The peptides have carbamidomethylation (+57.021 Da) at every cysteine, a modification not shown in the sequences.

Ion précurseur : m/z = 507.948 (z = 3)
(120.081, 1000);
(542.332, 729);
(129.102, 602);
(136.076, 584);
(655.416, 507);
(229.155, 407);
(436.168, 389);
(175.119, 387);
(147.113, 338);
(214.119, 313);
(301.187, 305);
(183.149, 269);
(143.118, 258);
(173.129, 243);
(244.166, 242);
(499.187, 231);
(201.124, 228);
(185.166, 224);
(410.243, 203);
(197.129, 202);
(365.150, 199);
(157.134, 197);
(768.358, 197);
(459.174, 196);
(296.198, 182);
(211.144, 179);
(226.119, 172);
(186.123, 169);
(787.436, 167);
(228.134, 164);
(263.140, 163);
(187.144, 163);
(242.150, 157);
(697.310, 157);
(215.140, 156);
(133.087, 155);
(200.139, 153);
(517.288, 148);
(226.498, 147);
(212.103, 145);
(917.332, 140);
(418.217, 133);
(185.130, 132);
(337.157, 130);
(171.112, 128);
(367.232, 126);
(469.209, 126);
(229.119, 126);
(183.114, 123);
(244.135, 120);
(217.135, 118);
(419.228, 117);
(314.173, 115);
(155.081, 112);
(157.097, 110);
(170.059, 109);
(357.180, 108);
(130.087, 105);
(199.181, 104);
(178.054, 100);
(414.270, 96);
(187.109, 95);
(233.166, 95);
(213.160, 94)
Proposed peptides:
1. NPEQLDAVIGALGPK: 99%
Theoretical neutral mass: 1520.8199 Da
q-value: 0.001
Protein: 5-methyltetrahydropteroyltriglutamate--homocysteine S-methyltransferase (MET6, A0ABP0AKT7)
Residues: 272-286
Measured neutral mass: 1520.822 Da
Residues whose order the peaks leave open: N1-P2, E3-Q4, L5-D6, G10-A11
Labelled peaks:
* 129.10 = y1-H2O
* 130.09 = y1-NH3
* 147.11 = y1
* 212.10 = b2
* 242.15 = int. IGA
* 244.17 = y2
* 301.19 = y3
* 357.18 = int. QLD
* 414.27 = y4
* 469.21 = b4
* 542.33 = y6
* 655.42 = y7
* 697.31 = b6
* 768.36 = b7

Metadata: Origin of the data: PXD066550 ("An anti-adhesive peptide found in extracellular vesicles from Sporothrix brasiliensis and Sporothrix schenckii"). The sample was sourced from Sporothrix sp. Peptides were produced with trypsin as the protease. MS/MS on Orbitrap Exploris 480, fragmentation by HCD.